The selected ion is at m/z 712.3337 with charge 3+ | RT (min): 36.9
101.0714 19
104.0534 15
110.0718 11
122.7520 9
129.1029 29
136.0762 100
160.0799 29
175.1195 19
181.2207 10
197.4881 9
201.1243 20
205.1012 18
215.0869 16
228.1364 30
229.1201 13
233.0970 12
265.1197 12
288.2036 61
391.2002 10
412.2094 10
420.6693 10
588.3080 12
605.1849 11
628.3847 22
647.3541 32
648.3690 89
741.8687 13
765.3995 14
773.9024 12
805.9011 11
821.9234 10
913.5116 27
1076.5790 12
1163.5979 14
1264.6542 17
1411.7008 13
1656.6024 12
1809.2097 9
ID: MTYEQAM(+15.99)TSYGIDKPDLR
Assignment confidence: near certain, 99%
Other contenders: none
Chemical formula: C91H143N23O32S2 | Calculated monoisotopic mass: 2133.9711 Da | Precursor error: +3.8 ppm | Backbone bonds with an ion: 11 of 17 | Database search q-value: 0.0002 | Source protein: Aspartate--tRNA ligase, mitochondrial (MSD1, P15179) | Species: Saccharomyces cerevisiae | Precursor neutral mass: 2133.979 Da
Marked peaks: Imm-Q at 101.0714 | Imm-M at 104.0534 | Imm-Y at 136.0762 | y1 at 175.1195 | int. ID-CO at 201.1243 | a2 at 205.1012 | b2-H2O at 215.0869 | int. ID at 229.1201 | b2 at 233.0970 | int. TY at 265.1197 | y2 at 288.2036 | y5 at 628.3847 | y13²⁺ at 741.8687 | y14-CH4SO²⁺ at 773.9024 | y14²⁺ at 805.9011 | y8 at 913.5116 | y9 at 1076.5790 | y10 at 1163.5979 | y11 at 1264.6542 | y12 at 1411.7008

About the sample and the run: Taxonomy: Saccharomyces cerevisiae. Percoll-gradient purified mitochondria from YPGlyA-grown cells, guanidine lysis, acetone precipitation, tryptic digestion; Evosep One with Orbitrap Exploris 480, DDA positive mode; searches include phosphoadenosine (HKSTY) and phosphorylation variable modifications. Conditions of this sample: material: mitochondria; genotype: wild type; method: Orbitrap Exploris 480, DDA positive mode. Enzymatic digestion was performed using trypsin. Acquired with HCD fragmentation.